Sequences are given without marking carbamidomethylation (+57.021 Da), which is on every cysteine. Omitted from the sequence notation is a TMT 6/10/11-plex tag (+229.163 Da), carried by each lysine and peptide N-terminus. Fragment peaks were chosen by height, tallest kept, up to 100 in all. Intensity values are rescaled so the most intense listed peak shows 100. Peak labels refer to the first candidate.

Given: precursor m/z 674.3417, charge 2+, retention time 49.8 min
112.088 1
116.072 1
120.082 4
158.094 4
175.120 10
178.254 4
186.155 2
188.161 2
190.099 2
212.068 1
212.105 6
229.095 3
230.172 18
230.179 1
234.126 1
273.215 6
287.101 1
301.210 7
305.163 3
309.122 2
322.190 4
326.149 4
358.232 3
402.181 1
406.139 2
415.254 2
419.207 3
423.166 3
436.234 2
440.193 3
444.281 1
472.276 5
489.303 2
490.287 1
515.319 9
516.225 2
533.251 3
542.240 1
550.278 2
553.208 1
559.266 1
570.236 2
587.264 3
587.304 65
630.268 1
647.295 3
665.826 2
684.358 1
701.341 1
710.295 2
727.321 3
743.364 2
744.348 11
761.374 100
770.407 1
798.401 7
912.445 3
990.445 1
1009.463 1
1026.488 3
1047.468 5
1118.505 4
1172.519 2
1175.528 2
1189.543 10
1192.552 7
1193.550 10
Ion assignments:
175.12	y1
322.19	y2
436.23	y3
550.28	y4
761.37	y6
990.45	y9
1047.47	y10
301.21	b1
358.23	b2
415.25	b3
472.28	b4
587.30	b5
684.36	b6
798.40	b7
912.45	b8
1026.49	b9
158.09	y1-NH3
305.16	y2-NH3
419.21	y3-NH3
533.25	y4-NH3
647.30	y5-NH3
744.35	y6-NH3
1009.46	b9-NH3
273.22	a1
444.28	a4
770.41	a7
665.83	parent-NH3 2+
212.11	internal PN
229.10	internal NN
287.10	internal GGGD
326.15	internal PNN
440.19	internal PNNN
587.26	internal PNNNF
112.09	imm. R-NH3
120.08	imm. F
230.17	whole tag
Match: AGGGDPNNNFR (high, 99%)
PTMs: only the fixed ones
Molecular formula: C53[13C]4H87N18[15N]O19
Calculated monoisotopic mass: 1346.6530 Da
Precursor error: +11.7 ppm
Backbone bonds with an ion: 10 of 10
Species: Desulfitobacterium hafniense
Measured neutral mass: 1346.669 Da

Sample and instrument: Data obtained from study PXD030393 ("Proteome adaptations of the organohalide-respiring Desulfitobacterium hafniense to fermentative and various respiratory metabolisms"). This sample is of Desulfitobacterium hafniense DCB-2 origin. Sample details: strain: DCB-2; material: cells; extract: OFF-Gel peptide fraction; fraction: 05. Digestion protease: trypsin. The instrument in this experiment was Orbitrap Fusion Lumos; ions were fragmented by HCD.